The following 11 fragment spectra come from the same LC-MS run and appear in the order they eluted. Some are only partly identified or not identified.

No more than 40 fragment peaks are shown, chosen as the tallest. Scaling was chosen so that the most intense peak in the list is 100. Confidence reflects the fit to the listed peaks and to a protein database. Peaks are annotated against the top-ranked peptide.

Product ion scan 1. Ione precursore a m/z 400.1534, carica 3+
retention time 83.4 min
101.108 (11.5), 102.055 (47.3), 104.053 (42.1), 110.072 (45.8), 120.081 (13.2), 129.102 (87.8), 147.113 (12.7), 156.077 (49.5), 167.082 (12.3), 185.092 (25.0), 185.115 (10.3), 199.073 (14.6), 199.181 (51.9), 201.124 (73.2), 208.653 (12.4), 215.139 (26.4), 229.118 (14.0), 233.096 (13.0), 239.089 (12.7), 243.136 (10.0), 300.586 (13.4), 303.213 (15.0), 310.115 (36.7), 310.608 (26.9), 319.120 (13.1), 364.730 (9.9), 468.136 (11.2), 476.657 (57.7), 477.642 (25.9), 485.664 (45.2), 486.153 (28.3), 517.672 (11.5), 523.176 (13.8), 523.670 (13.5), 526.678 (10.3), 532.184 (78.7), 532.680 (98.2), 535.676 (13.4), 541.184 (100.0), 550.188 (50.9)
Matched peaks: none
Putative IDs: no reliable match
Measured neutral mass: 1197.438 Da

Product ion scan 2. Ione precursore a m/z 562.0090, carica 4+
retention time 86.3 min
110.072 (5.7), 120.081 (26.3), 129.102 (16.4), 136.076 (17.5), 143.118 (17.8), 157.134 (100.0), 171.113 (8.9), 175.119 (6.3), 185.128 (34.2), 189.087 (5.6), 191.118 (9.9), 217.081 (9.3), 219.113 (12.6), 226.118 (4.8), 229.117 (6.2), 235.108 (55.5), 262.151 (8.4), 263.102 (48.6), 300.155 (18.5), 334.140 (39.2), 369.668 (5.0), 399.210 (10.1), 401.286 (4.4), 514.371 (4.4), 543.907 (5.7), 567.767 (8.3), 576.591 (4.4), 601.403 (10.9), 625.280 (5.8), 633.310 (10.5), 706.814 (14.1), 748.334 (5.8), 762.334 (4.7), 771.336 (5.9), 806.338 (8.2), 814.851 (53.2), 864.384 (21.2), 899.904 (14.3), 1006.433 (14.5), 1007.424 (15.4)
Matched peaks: 175.119 = y1 +R, 262.151 = y2 +S, 399.210 = y3 +H, 633.310 = y5 +AY, 748.334 = y6 +D, 1006.433 = y9 +GSN, 567.767 = y10++ +K, 625.280 = y11++ +N(+0.98), 706.814 = y12++ +Y, 771.336 = y13++ +E, 814.851 = y14++ +S, 864.384 = y15++ +V, 576.591 = y15+++, 899.904 = y16++ +A, 185.128 = b2 +AL, 300.155 = b3 +D, 762.334 = y13-H2O++, 806.338 = y14-NH3++, 157.134 = a2, 143.118 = int. AV-CO, 171.113 = int. AV, 189.087 = int. SE-CO, 191.118 = int. FA-CO, 217.081 = int. SE, 219.113 = int. FA, 229.117 = int. LD, 235.108 = int. AY, 263.102 = int. DF, 334.140 = int. DFA, 110.072 = imm H, 120.081 = imm F, 136.076 = imm Y
Putative IDs:
1. ALDFAVSEYN(+0.98)KGSNDAYHSR [95%]
Protein: Cystatin-C (Cst3, P21460); Measured neutral mass: 2244.007 Da; Residues whose order the peaks leave open: A1-L2, G12-N14, A16-Y17

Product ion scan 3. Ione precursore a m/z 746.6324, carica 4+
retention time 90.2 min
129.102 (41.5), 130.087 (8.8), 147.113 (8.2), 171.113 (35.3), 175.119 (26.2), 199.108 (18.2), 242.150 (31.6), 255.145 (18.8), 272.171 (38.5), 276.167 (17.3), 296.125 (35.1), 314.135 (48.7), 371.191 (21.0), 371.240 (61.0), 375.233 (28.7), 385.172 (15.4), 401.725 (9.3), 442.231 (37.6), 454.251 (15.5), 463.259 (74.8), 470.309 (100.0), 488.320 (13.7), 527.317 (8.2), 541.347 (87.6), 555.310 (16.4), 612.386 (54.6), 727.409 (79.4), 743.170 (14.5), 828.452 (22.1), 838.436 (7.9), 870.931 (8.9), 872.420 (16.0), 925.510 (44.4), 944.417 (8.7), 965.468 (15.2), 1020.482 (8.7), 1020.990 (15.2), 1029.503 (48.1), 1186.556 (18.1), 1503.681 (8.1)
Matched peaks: 175.119 = y1 +R, 272.171 = y2 +P, 371.240 = y3 +V, 470.309 = y4 +V, 541.347 = y5 +A, 612.386 = y6 +A, 727.409 = y7 +D, 828.452 = y8 +T, 925.510 = y9 +P, 463.259 = y9++, 242.150 = b3 +AGL, 371.191 = b4 +E, 442.231 = b5 +A, 555.310 = b6 +I, 870.931 = b17++, 1029.503 = b20++ +STE, 255.145 = y2-NH3, 454.251 = y9-H2O++, 1020.990 = b20-NH3++, 527.317 = a6, 171.113 = int. GL, 199.108 = int. PT, 296.125 = int. PTD-H2O, 314.135 = int. PTD, 385.172 = int. PTDA
Putative IDs:
1. AGLEAIGNQKDTDEKAVSTEPTDAAVVPR isolated at M+1 [98%]
Protein: SPARC-like protein 1 (Sparcl1, P70663); Measured neutral mass: 2982.500 Da (M+1 peak); Residues whose order the peaks leave open: A1-L3, G7-V17, S18-E20

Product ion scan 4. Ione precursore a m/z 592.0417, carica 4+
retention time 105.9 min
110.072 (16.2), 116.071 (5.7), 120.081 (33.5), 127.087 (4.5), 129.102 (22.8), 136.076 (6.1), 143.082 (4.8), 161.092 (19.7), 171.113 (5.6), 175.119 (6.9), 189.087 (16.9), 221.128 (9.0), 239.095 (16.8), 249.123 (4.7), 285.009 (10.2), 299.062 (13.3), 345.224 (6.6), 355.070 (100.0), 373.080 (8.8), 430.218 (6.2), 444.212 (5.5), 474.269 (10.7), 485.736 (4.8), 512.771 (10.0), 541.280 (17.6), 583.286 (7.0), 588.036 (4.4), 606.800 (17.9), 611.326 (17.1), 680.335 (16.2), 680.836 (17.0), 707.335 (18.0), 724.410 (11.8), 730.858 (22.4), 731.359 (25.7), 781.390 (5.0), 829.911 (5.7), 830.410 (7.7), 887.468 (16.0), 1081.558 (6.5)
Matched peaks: 175.119 = y1 +R, 345.224 = y3 +VA, 474.269 = y4 +E, 611.326 = y5 +H, 724.410 = y6 +L, 887.468 = y7 +Y, 512.771 = y8++ +H, 1081.558 = y9 +G, 541.280 = y9++, 606.800 = y10++ +M, 680.335 = y11++ +F, 730.858 = y12++ +T, 781.390 = y13++ +T, 829.911 = y14++ +P, 189.087 = b2 +TS, 707.335 = b6, 444.212 = b8-H2O++, 161.092 = a2, 171.113 = int. VA, 221.128 = int. TF-CO, 249.123 = int. TF, 110.072 = imm H, 120.081 = imm F, 136.076 = imm Y, 680.836 = y11++ 13C, 731.359 = y12++ 13C, 830.410 = y14++ 13C
Putative IDs:
1. TSFKENPTTFMGHYLHEVAR [99%]
Protein: Albumin (Alb, P07724); Measured neutral mass: 2364.138 Da; Cleavage: one end was not made by the enzyme; Residues whose order the peaks leave open: T1-S2, F3-N6, V18-A19

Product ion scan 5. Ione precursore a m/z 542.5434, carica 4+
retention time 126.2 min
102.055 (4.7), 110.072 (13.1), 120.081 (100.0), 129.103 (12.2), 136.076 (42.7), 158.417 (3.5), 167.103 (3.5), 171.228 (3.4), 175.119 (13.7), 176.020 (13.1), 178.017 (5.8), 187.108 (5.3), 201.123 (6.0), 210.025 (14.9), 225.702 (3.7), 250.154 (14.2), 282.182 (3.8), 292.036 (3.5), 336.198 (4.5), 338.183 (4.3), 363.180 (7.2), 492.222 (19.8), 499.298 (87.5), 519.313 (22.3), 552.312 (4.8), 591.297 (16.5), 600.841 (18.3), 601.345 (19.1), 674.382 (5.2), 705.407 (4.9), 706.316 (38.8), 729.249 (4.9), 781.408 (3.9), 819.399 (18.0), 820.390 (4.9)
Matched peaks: 175.119 = y1 +R, 363.180 = y3 +MG, 492.222 = y4 +E, 591.297 = y5 +V, 706.316 = y6 +D, 819.399 = y7 +L, 519.313 = b10++, 600.841 = b11++ +Y, 674.382 = b12++ +F, 102.055 = imm E, 120.081 = imm F, 136.076 = imm Y, 601.345 = b11++ 13C
Putative IDs:
1. ARKQLVAGVNYFLDVEMGR isolated at M+1 [90%]
Protein: Cystatin-C (Cst3, P21460); Measured neutral mass: 2166.144 Da (M+1 peak); Residues whose order the peaks leave open: A1-N10, M17-G18

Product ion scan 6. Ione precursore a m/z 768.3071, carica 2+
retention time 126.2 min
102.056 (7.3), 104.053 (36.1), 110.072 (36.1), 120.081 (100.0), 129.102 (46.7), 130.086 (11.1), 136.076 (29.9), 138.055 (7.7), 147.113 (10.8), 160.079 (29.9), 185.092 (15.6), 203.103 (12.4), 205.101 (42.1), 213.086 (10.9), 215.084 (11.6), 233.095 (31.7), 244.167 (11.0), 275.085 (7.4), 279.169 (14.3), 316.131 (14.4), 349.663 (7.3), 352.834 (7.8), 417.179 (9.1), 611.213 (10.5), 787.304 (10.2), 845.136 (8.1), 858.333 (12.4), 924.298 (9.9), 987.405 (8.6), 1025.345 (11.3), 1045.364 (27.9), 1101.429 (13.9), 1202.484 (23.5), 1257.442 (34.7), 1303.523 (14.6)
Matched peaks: 279.169 = y2 +FL, 787.304 = y6, 858.333 = y7 +A, 1101.429 = y9 +DQ, 1202.484 = y10 +T, 1303.523 = y11 +T, 233.095 = b2 +MT, 1257.442 = b11, 215.084 = b2-H2O, 316.131 = b3-H2O, 417.179 = b4-H2O, 205.101 = a2, 185.092 = int. TT-H2O, 203.103 = int. TT, 104.053 = imm M, 120.081 = imm F
Putative IDs:
1. MTTTDQANC(+57.02)PDFL + a sodium ion in place of a proton (+21.982 Da) (site open) [90%]
Protein: Apolipoprotein D (Apod, P51910); Measured neutral mass: 1534.600 Da

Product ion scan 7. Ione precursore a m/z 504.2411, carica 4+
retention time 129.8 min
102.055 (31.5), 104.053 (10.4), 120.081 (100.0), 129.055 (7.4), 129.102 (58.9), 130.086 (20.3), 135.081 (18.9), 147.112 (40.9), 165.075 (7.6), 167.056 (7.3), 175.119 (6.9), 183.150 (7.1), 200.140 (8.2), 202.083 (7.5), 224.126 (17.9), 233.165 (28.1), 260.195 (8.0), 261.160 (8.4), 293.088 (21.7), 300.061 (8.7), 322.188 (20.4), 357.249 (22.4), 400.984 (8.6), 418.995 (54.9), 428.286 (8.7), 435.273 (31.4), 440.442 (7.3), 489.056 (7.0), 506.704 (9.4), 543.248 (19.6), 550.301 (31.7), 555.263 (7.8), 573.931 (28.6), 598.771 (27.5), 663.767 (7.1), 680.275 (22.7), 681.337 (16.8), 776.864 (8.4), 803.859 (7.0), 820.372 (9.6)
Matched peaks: 147.112 = y1 +K, 260.195 = y2 +L, 357.249 = y3 +P, 428.286 = y4 +A, 555.263 = y10++, 598.771 = y11++ +S, 776.864 = y15++, 820.372 = y16++ +S, 261.160 = b2 +IF, 129.102 = y1-H2O, 130.086 = y1-NH3, 233.165 = a2, 102.055 = imm E, 120.081 = imm F
Putative IDs:
1. IFNSGADLSGITEENAPLK and a calcium ion in place of two protons (+37.947 Da), position not fixed by the fragments [90%]
Protein: Alpha-1-antitrypsin 1-5 (Serpina1e, Q00898); Measured neutral mass: 2012.935 Da

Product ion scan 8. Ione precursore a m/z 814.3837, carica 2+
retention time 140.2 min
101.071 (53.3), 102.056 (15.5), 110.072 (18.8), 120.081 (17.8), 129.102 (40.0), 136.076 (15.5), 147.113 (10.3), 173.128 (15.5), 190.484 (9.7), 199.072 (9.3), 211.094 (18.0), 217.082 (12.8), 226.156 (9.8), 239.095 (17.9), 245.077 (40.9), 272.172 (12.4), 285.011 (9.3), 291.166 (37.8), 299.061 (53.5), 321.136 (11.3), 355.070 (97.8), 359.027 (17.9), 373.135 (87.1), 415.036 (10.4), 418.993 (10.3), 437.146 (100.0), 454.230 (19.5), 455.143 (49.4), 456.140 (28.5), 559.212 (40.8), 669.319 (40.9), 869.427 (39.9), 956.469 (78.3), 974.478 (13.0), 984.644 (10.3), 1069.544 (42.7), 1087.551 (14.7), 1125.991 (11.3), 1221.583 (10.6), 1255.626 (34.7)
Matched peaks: 147.113 = y1 +K, 291.166 = y3 +SG, 454.230 = y4 +Y, 669.319 = y6 +SQ, 869.427 = y8 +SI, 956.469 = y9 +S, 1069.544 = y10 +L, 1255.626 = y11 +W, 245.077 = b2 +DE, 373.135 = b3 +Q, 559.212 = b4 +W, 129.102 = y1-H2O, 217.082 = a2, 101.071 = imm Q, 102.056 = imm E, 136.076 = imm Y
Putative IDs:
1. DEQWLSSISQYSGK [99%]
Protein: Testican-2 (Spock2, Q9ER58); Measured neutral mass: 1626.753 Da; Cleavage: one end was not made by the enzyme; Residues whose order the peaks leave open: D1-E2, S7-I8, S9-Q10, S12-G13

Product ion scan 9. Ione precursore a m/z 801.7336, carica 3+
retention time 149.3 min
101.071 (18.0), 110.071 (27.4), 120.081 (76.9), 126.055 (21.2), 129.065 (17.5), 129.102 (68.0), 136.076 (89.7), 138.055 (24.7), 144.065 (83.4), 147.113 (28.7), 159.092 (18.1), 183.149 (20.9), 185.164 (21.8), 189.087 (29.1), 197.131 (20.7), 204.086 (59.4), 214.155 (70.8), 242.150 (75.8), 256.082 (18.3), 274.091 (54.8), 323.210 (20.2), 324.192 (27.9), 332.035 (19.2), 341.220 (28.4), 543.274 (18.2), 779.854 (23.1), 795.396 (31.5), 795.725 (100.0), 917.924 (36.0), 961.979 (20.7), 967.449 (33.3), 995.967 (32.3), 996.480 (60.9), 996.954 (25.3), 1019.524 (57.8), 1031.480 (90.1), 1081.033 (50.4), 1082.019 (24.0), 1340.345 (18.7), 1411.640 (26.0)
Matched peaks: 147.113 = y1 +K, 917.924 = y15++, 967.449 = y16++ +V, 995.967 = y17++ +G, 1031.480 = y18++ +A, 1081.033 = y19++ +V, 242.150 = b2 +QL, 341.220 = b3 +V, 129.102 = y1-H2O, 323.210 = b3-H2O, 324.192 = b3-NH3, 101.071 = a1, 214.155 = a2, 795.396 = precursor-H2O+++, 795.725 = precursor-NH3+++, 129.065 = int. AG, 120.081 = imm F, 136.076 = imm Y
Putative IDs:
1. QLVAGVNYFLDVEMGRTTC(+57.02)TK isolated at M+1 [90%]
Protein: Cystatin-C (Cst3, P21460); Measured neutral mass: 2402.179 Da (M+1 peak); Residues whose order the peaks leave open: Q1-L2, N7-T20

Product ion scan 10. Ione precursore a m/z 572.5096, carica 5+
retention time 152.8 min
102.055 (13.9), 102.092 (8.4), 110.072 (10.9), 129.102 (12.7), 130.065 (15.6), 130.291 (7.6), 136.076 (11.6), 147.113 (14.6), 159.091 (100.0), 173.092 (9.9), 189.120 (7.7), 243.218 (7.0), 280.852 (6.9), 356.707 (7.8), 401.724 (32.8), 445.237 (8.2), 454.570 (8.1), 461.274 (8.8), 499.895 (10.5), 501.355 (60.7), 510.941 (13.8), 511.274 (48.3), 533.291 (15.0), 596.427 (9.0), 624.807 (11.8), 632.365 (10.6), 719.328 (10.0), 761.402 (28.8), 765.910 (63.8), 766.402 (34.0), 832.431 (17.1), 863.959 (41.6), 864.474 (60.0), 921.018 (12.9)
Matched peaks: 147.113 = y1 +K, 533.291 = y5, 632.365 = y6 +V, 761.402 = y7 +E, 832.431 = y8 +A, 624.807 = b11++, 454.570 = b12+++ +I, 766.402 = b14++ +LG, 511.274 = b14+++, 864.474 = b16++ +PV, 921.018 = b17++ +I, 129.102 = y1-H2O, 102.055 = imm E, 110.072 = imm H, 159.091 = imm W
Putative IDs:
1. KQ(+0.98)RGPDEEHLGILGPVIWAEVGDTIK [40%]
2. KQRGPDEEHLGILGPVIWAEVGDTIK isolated at M+1 [35%]
3. something unlisted [25%]
A deamidated peptide is hard to tell from a heavier isotope of the unmodified one.
Measured neutral mass: 2857.512 Da

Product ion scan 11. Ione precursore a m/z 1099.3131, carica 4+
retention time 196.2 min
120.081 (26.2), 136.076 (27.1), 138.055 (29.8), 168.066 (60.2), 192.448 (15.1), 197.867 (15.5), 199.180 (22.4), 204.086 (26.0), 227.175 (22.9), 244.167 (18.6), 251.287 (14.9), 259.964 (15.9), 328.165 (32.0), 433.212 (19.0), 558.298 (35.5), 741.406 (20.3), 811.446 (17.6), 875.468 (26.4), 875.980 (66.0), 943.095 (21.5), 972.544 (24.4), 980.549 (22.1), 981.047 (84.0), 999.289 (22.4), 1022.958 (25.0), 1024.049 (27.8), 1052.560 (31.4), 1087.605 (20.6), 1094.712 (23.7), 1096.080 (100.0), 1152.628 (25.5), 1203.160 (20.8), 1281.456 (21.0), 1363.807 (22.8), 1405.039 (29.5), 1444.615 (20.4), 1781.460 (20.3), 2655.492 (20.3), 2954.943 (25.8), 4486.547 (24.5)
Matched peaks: 558.298 = y5, 875.468 = y15++, 980.549 = y17++ +PL, 1024.049 = y18++ +S, 1052.560 = y19++ +G, 1096.080 = y20++ +S, 1152.628 = y21++ +I, 1203.160 = y22++ +T, 227.175 = b2 +LL, 741.406 = b7, 199.180 = a2, 120.081 = imm F, 136.076 = imm Y, 981.047 = y17++ 13C
Putative IDs:
1. LLTDQAVDKDSFYC(+57.02)SPFTISGSPLPYTFITVEIKGPTQR isolated at M+2 [90%]
Measured neutral mass: 4393.223 Da (M+2 peak); Residues whose order the peaks leave open: T3-V7, D8-F17, P23-L24, P25-K34, G35-R39

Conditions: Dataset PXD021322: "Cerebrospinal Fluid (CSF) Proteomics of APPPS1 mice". This one is from Mus musculus. Conditions of this sample: material: cerebrospinal fluid; time: adult. Proteins were cut into peptides with trypsin. Instrument: Q Exactive (fragmentation by HCD).